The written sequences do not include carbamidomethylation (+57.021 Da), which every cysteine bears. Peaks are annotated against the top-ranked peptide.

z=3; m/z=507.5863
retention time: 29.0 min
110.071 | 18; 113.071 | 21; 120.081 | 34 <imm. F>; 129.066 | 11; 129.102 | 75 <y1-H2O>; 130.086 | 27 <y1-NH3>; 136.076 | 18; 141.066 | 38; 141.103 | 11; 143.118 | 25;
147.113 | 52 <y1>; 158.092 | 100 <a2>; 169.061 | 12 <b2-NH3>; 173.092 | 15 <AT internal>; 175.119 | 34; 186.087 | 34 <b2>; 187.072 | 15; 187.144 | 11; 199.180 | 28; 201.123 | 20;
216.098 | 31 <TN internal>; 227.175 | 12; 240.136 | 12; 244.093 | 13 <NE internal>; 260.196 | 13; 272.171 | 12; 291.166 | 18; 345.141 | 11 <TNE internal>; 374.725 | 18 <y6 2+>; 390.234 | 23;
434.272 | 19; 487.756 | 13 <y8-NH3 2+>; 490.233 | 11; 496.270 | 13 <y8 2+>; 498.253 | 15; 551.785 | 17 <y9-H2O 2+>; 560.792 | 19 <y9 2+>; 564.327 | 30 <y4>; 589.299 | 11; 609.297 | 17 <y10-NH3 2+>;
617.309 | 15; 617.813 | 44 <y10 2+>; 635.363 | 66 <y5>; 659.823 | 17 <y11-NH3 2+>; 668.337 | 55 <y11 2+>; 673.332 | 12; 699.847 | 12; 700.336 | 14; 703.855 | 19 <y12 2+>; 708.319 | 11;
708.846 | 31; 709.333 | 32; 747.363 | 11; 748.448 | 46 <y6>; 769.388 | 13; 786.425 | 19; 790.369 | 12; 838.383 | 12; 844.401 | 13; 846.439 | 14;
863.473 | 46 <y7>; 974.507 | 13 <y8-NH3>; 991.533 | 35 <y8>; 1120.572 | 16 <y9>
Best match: NATNEQDLANRFK
Confidence: 0.99
Runners-up: -
Modifications: none
Monoisotopic mass: 1519.7379 Da
Order not shown by the fragments: N10-F12

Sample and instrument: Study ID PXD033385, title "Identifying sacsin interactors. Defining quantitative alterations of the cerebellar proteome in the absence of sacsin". Species in the dataset: Homo sapiens and Mus musculus. Experimental condition: strain: C57BL/6; material: cerebellum; genotype: wild type; extract: whole tissue lysate (8 M urea); method: Orbitrap Exploris 480. The proteins had been digested by trypsin. The method of fragmentation was HCD.